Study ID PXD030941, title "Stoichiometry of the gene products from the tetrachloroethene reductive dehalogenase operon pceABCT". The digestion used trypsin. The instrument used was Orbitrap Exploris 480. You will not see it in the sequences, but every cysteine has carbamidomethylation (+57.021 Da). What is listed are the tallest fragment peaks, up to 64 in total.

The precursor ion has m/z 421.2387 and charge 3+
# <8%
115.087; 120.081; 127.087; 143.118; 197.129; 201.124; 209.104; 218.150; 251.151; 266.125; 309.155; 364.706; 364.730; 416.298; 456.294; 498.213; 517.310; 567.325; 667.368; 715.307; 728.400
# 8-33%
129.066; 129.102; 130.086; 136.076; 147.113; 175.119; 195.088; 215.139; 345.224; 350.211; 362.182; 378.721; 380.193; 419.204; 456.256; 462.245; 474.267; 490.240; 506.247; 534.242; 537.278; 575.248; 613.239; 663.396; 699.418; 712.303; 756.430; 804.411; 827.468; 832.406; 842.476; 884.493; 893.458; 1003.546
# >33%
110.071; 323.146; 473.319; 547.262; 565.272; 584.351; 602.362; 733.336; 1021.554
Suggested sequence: HASTHAAGVVIAK, probability 99%
Modified residues: none
Molecular formula: C55H92N18O16
Precursor error: +0.3 ppm
Matched intensity: 22%
Cleavages seen: 6 of 12
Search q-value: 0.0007
Measured neutral mass: 1260.694 Da
Marked peaks:
110.071 imm(H)
733.336 b8
129.102 y1-H2O
147.113 y1
832.406 b9
534.242 b5
130.086 y1-NH3
804.411 a9
506.247 a5
201.124 y2-NH3
209.104 b2
218.150 y2
Probable co-eluting peptide: EIHGAGPEGLRK, charge 3, m/z 421.90; its peaks: b3 380.193, y3 416.298, y4 473.319, b6 565.272, y5 602.362, y6 699.418, y7 756.430, y8 827.468, y9 884.493, y10 1021.554